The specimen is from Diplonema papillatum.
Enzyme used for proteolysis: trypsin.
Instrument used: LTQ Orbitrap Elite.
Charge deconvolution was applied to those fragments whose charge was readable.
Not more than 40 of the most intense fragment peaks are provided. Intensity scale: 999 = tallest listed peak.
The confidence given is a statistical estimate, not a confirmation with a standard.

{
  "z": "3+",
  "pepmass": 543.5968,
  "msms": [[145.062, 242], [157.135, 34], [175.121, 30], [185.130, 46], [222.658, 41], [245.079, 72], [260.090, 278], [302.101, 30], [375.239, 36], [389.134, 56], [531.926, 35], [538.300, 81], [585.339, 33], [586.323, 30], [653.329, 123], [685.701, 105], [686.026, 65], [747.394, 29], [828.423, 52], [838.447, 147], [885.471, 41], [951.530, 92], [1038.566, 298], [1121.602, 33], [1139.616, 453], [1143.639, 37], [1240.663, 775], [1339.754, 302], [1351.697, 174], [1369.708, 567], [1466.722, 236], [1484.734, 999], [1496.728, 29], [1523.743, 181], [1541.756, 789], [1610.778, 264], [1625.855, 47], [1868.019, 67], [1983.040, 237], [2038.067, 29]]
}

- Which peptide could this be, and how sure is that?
  SGDETTSLK[Carbamidomethyl]DYVTR
Est. probability: 90%

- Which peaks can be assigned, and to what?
  175.121 y1, 375.239 y3, 538.300 y4, 653.329 y5, 838.447 y6, 951.530 y7, 1038.566 y8, 1139.616 y9, 1240.663 y10, 1369.708 y11, 1484.734 y12, 1541.756 y13, 145.062 b2, 260.090 b3, 389.134 b4, 1121.602 y9-H2O, 1351.697 y11-H2O, 1466.722 y12-H2O, 1523.743 y13-H2O, 245.079 DE internal, 302.101 GDE internal

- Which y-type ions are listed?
  y1, y3, y4, y5, y6, y7, y8, y9, y10, y11, y12 and y13.